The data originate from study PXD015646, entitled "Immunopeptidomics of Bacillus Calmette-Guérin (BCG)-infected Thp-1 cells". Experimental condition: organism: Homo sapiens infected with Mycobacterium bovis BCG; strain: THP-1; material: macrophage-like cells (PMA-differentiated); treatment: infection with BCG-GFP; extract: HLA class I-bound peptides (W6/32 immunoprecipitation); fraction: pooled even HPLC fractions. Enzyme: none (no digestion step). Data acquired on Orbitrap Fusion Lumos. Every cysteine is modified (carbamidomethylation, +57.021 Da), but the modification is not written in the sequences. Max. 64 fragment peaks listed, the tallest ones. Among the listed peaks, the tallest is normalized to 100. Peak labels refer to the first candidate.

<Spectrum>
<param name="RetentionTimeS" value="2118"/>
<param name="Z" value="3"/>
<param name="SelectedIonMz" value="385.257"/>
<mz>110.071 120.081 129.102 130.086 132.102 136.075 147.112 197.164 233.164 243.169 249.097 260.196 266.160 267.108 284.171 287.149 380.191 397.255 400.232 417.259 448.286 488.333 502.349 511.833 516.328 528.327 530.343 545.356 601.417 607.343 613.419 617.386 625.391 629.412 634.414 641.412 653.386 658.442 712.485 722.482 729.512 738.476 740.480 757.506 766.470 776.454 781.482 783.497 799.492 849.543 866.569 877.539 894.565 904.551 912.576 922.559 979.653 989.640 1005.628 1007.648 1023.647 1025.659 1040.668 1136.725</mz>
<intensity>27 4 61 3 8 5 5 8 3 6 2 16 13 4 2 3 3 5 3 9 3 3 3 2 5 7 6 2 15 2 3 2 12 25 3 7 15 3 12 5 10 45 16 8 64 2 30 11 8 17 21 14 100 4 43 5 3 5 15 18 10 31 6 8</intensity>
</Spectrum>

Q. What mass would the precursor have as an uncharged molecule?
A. Subtract 1.00728 from the m/z and multiply the result by 3: 1152.749 Da.

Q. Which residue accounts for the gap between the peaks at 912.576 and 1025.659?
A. With a residue mass of 113.084, leucine or isoleucine (L/I) matches the gap of 113.083.

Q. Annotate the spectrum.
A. y1 +L (132.102) | y2 +K (260.196) | y3 +H (397.255) | y7 (912.576) | y8 +L (1025.659) | b4 (545.356) | b5 +L (658.442) | b6 +V (757.506) | b7 +H (894.565) | b8^2 +K (511.833) | y2-17 (243.169) | b4-17 (528.327) | b5-17 (641.412) | b6-17 (740.480) | b7-17 (877.539) | b8-17 (1005.628) | a6 (729.512) | a7 (866.569) | int LFR (417.259) | int FRLV (516.328) | int LFRL (530.343) | imm. H (110.071) | imm. F (120.081)

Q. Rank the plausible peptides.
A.
* KLFRLVHKL - very strong, 99%

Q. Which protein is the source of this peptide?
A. AT-rich interactive domain-containing protein 4B (ARID4B, Q4LE39, Homo sapiens), residues 342 to 350.

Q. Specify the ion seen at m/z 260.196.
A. Identity of m/z 260.196: y2 - the last 2 residues (KL), charge 1+.